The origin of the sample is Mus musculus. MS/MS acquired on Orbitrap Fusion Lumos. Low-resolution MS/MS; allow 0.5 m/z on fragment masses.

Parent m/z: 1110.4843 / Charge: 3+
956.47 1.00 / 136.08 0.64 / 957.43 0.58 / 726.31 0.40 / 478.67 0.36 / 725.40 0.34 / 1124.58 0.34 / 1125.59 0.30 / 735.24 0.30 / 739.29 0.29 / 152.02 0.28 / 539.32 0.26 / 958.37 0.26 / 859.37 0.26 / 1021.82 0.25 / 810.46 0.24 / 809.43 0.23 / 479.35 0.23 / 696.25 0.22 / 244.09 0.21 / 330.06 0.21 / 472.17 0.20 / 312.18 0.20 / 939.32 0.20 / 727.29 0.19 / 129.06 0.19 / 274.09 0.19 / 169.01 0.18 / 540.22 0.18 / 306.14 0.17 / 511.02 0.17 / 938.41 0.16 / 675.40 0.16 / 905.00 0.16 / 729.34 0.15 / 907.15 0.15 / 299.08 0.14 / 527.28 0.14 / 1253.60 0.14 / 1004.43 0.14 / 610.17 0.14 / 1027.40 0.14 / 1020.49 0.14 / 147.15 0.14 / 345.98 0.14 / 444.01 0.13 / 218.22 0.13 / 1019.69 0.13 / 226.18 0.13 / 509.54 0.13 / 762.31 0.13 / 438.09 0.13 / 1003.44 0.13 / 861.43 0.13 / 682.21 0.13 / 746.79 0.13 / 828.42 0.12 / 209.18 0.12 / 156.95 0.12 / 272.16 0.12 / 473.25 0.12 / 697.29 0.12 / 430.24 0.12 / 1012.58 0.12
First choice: unidentified
Precursor neutral mass: 3328.431 Da